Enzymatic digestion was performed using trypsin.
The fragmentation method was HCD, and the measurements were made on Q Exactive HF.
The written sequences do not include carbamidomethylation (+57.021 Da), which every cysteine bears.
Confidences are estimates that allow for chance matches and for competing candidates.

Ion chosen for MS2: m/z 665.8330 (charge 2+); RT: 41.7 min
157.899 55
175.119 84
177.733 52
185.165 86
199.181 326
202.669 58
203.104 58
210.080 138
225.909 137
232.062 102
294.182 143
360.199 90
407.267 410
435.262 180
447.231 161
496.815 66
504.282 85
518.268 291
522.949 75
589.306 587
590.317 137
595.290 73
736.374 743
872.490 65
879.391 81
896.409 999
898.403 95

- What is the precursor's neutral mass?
  In daltons, 1329.651, from (m/z − 1.00728) × 2.

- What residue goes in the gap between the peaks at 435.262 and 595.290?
  The match is cysteine (C) with carbamidomethylation: gap 160.028, residue mass 160.031.

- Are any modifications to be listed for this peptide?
  Yes, this peptide carries cyclisation to pyroglutamate on the N-terminus.

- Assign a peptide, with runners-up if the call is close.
  - (pyro)-QPLICFAASGGAR: 99%

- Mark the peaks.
  y1 at 175.119, a3 at 294.182, y4 at 360.199, a4 at 407.267, b4 at 435.262, y5 at 447.231, y6 at 518.268, y7 at 589.306, b5 at 595.290, y8 at 736.374, y9 at 896.409

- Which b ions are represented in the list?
  b4 and b5.

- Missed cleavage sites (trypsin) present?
  It has none.